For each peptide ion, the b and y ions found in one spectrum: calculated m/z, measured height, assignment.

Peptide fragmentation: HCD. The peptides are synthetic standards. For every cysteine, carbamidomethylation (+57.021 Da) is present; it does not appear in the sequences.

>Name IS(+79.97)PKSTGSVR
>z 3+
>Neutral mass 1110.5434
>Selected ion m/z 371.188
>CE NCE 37
No. | MZ | Abund | Annotation
----- | ----- | ----- | -----
1 | 175.1190 | 39 | y1
2 | 274.1874 | 7 | y2
3 | 281.0897 | 3 | b2
4 | 361.2194 | 10 | y3
5 | 367.7114 | 3 | y7²⁺
6 | 416.2378 | 3 | y8²⁺
7 | 418.2408 | 29 | y4
8 | 519.2885 | 28 | y5
9 | 606.3206 | 100 | y6
10 | 734.4155 | 22 | y7

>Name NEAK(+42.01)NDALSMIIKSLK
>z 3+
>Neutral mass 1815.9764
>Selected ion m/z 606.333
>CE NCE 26
No. | MZ | Abund | Annotation
----- | ----- | ----- | -----
1 | 147.1128 | 4 | y1
2 | 244.0928 | 21 | b2
3 | 315.1299 | 7 | b3
4 | 347.2289 | 4 | y3
5 | 351.2496 | 1 | y6²⁺
6 | 357.6563 | 2 | b6²⁺
7 | 393.1748 | 1 | b7²⁺
8 | 416.7699 | 1 | y7²⁺
9 | 449.7169 | 1 | b8²⁺
10 | 460.2859 | 6 | y8²⁺
11 | 475.3239 | 4 | y4
12 | 485.2354 | 1 | b4
13 | 516.8279 | 2 | y9²⁺
14 | 552.3465 | 5 | y10²⁺
15 | 588.4079 | 8 | y5
16 | 609.8599 | 6 | y11²⁺
17 | 666.8814 | 37 | y12²⁺
18 | 701.4920 | 9 | y6
19 | 714.3053 | 6 | b6
20 | 751.9342 | 42 | y13²⁺
21 | 787.4528 | 100 | y14²⁺
22 | 832.5325 | 7 | y7
23 | 851.9741 | 5 | y15²⁺
24 | 919.5645 | 18 | y8
25 | 1032.6486 | 5 | y9
26 | 1103.6857 | 2 | y10
27 | 1218.7126 | 2 | y11
28 | 1332.7555 | 2 | y12

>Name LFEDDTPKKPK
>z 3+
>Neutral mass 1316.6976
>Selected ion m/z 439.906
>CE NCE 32
No. | MZ | Abund | Annotation
----- | ----- | ----- | -----
1 | 147.1128 | 45 | y1
2 | 244.1656 | 100 | y2
3 | 261.1598 | 18 | b2
4 | 299.2078 | 18 | y5²⁺
5 | 349.7316 | 16 | y6²⁺
6 | 372.2605 | 37 | y3
7 | 407.2451 | 14 | y7²⁺
8 | 464.7585 | 34 | y8²⁺
9 | 500.3555 | 10 | y4
10 | 529.2798 | 66 | y9²⁺
11 | 597.4083 | 100 | y5
12 | 602.8140 | 69 | y10²⁺
13 | 698.4559 | 25 | y6
14 | 813.4828 | 25 | y7
15 | 928.5098 | 59 | y8
16 | 1057.5524 | 12 | y9

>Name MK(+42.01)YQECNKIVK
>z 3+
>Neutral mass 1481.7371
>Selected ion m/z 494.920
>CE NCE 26
No. | MZ | Abund | Annotation
----- | ----- | ----- | -----
1 | 147.1128 | 26 | y1
2 | 246.1812 | 8 | y2
3 | 302.1533 | 32 | b2
4 | 381.2206 | 3 | y6²⁺
5 | 465.2166 | 3 | b3
6 | 509.7711 | 8 | y8²⁺
7 | 591.3028 | 100 | y9²⁺
8 | 593.2752 | 4 | b4
9 | 619.2888 | 9 | b9²⁺
10 | 676.3556 | 64 | y10²⁺
11 | 722.3178 | 3 | b5
12 | 890.4764 | 14 | y7
13 | 1018.5350 | 3 | y8

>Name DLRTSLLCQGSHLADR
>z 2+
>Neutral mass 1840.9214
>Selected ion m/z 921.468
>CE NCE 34
No. | MZ | Abund | Annotation
----- | ----- | ----- | -----
1 | 175.1190 | 69 | y1
2 | 229.1183 | 4 | b2
3 | 290.1459 | 6 | y2
4 | 361.1830 | 7 | y3
5 | 385.2194 | 10 | b3
6 | 474.2671 | 4 | y4
7 | 486.2671 | 2 | b4
8 | 573.2991 | 3 | b5
9 | 611.3260 | 4 | y5
10 | 684.8381 | 8 | b12²⁺
11 | 755.3795 | 10 | y7
12 | 776.8987 | 7 | b14²⁺
13 | 799.4672 | 5 | b7
14 | 807.4125 | 5 | y14²⁺
15 | 834.4121 | 9 | b15²⁺
16 | 863.9545 | 100 | y15²⁺
17 | 883.4380 | 8 | y8
18 | 959.4979 | 3 | b8
19 | 1043.4688 | 14 | y9
20 | 1087.5564 | 3 | b9
21 | 1144.5779 | 5 | b10
22 | 1231.6100 | 10 | b11
23 | 1269.6368 | 4 | y11
24 | 1356.6688 | 7 | y12
25 | 1457.7166 | 8 | y13
26 | 1552.7900 | 5 | b14
27 | 1667.8170 | 17 | b15

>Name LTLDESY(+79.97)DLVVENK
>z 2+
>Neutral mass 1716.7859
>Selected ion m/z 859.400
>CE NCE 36
No. | MZ | Abund | Annotation
----- | ----- | ----- | -----
1 | 147.1128 | 36 | y1
2 | 215.1390 | 53 | b2
3 | 261.1557 | 64 | y2
4 | 390.1983 | 41 | y3
5 | 489.2667 | 100 | y4
6 | 588.3351 | 33 | y5
7 | 701.4192 | 24 | y6
8 | 816.4462 | 7 | y7
9 | 1017.3812 | 8 | b8
10 | 1059.4758 | 10 | y8
11 | 1146.5078 | 12 | y9
12 | 1390.5774 | 9 | y11

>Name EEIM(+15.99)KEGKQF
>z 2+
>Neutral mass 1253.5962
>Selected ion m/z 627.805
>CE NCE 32
No. | MZ | Abund | Annotation
----- | ----- | ----- | -----
1 | 166.0863 | 26 | y1
2 | 259.0925 | 100 | b2
3 | 294.1448 | 39 | y2
4 | 372.1765 | 20 | b3
5 | 442.2207 | 18 | y7²⁺
6 | 479.2613 | 17 | y4
7 | 498.7628 | 38 | y8²⁺
8 | 545.2659 | 45 | b9²⁺
9 | 608.3038 | 22 | y5
10 | 736.3988 | 68 | y6
11 | 776.3495 | 14 | b6
12 | 883.4342 | 50 | y7
13 | 961.4659 | 27 | b8
14 | 996.5182 | 28 | y8
15 | 1089.5245 | 8 | b9

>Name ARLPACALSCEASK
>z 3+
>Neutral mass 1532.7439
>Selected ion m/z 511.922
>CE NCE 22
No. | MZ | Abund | Annotation
----- | ----- | ----- | -----
1 | 147.1128 | 3 | y1
2 | 219.6448 | 3 | b4²⁺
3 | 234.1448 | 6 | y2
4 | 255.1634 | 4 | b5²⁺
5 | 297.6312 | 2 | y5²⁺
6 | 305.1819 | 3 | y3
7 | 335.1787 | 25 | b6²⁺
8 | 341.1472 | 13 | y6²⁺
9 | 341.2296 | 3 | b3
10 | 370.6972 | 76 | b7²⁺
11 | 397.6893 | 19 | y7²⁺
12 | 427.2393 | 25 | b8²⁺
13 | 433.2078 | 4 | y8²⁺
14 | 434.2245 | 4 | y4
15 | 470.7553 | 12 | b9²⁺
16 | 509.3195 | 26 | b5
17 | 513.2231 | 10 | y9²⁺
18 | 550.7706 | 5 | b10²⁺
19 | 594.2552 | 21 | y5
20 | 615.2919 | 2 | b11²⁺
21 | 650.8105 | 2 | b12²⁺
22 | 669.3501 | 17 | b6
23 | 681.2872 | 100 | y6
24 | 694.3265 | 2 | b13²⁺
25 | 740.3872 | 52 | b7
26 | 794.3713 | 35 | y7
27 | 853.4713 | 6 | b8
28 | 865.4084 | 20 | y8
29 | 1025.4391 | 1 | y9

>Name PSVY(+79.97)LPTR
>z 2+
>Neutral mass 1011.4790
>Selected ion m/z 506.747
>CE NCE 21
No. | MZ | Abund | Annotation
----- | ----- | ----- | -----
1 | 175.1190 | 9 | y1
2 | 185.0921 | 57 | b2
3 | 276.1666 | 2 | y2
4 | 284.1605 | 20 | b3
5 | 373.2194 | 38 | y3
6 | 414.7044 | 22 | y6²⁺
7 | 458.2204 | 21 | y7²⁺
8 | 486.3035 | 23 | y4
9 | 527.1901 | 20 | b4
10 | 640.2742 | 31 | b5
11 | 729.3331 | 74 | y5
12 | 828.4016 | 99 | y6
13 | 838.3746 | 5 | b7
14 | 915.4335 | 100 | y7

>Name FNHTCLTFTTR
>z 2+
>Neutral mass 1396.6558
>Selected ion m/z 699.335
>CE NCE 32
No. | MZ | Abund | Annotation
----- | ----- | ----- | -----
1 | 175.1190 | 17 | y1
2 | 262.1186 | 7 | b2
3 | 276.1666 | 5 | y2
4 | 377.2143 | 8 | y3
5 | 399.1775 | 26 | b3
6 | 500.2252 | 7 | b4
7 | 524.2827 | 10 | y4
8 | 568.7795 | 52 | y9²⁺
9 | 625.3304 | 25 | y5
10 | 625.8010 | 10 | y10²⁺
11 | 660.2559 | 2 | b5
12 | 738.4145 | 22 | y6
13 | 773.3399 | 3 | b6
14 | 898.4451 | 71 | y7
15 | 999.4928 | 100 | y8
16 | 1136.5518 | 23 | y9